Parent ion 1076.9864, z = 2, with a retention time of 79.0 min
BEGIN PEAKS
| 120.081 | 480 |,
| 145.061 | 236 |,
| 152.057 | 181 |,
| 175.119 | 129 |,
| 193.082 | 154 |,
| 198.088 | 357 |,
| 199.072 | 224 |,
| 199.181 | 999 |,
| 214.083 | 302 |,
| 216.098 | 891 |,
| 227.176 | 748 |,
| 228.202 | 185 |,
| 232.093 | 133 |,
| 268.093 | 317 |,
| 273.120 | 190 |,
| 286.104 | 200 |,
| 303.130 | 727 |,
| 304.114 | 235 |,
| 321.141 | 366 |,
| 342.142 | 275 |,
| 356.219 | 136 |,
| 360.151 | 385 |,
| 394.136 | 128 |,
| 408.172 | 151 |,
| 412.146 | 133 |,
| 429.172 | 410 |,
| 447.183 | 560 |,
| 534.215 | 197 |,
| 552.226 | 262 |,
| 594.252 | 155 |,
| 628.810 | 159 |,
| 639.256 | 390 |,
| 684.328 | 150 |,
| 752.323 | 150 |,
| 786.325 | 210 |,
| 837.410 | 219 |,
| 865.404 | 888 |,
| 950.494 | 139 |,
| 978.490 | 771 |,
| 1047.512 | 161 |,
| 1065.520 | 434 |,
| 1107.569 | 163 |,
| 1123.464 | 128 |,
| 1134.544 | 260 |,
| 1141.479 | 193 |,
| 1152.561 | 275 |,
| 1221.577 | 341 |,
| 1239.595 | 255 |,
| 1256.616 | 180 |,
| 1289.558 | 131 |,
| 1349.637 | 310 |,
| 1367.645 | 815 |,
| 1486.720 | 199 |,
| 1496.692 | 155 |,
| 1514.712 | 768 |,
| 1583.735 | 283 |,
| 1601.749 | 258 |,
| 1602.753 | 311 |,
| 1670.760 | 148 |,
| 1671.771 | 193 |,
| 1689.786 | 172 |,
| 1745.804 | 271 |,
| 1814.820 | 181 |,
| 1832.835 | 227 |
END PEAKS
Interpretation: LLEGEDAHLSSSQFSSGSQSS, confident, 99%
Mods: none
Calculated monoisotopic mass: 2151.9556 Da
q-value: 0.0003
Taxon: Homo sapiens
Observed mass: 2151.958 Da
Peptide ends: one end was not made by the enzyme
Annotated peaks:
  193.082 y2
  321.141 y3
  408.172 y4
  552.226 y6
  639.256 y7
  786.325 y8
  227.176 b2
  356.219 b3
  865.404 b8
  978.490 b9
  1065.520 b10
  1152.561 b11
  1239.595 b12
  1367.645 b13
  684.328 b13 2+
  1514.712 b14
  1601.749 b15
  1745.804 b17
  1832.835 b18
  303.130 y3-H2O
  304.114 y3-NH3
  447.183 y5-H2O
  534.215 y6-H2O
  1047.512 b10-H2O
  1134.544 b11-H2O
  1221.577 b12-H2O
  1349.637 b13-H2O
  1496.692 b14-H2O
  1583.735 b15-H2O
  1670.760 b16-H2O
  1671.771 b16-NH3
  1814.820 b18-H2O
  199.181 a2
  837.410 a8
  950.494 a9
  1486.720 a14
  145.061 SG internal
  198.088 SQ-H2O internal
  214.083 SSG-H2O internal
  216.098 SQ internal
  232.093 SSG internal
  273.120 GSQ internal
  360.151 SGSQ internal
  120.081 immonium F
  1602.753 b15 M+1

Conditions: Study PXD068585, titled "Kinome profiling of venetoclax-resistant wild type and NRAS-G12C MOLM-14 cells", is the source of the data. Organism(s): Homo sapiens. Experimental condition: strain: MOLM-14; material: cells; genotype: NRAS G12C; extract: multiplexed kinase inhibitor bead enrichment. Proteins were cut into peptides with trypsin. Mass spectrometer Q Exactive HF, fragmentation HCD.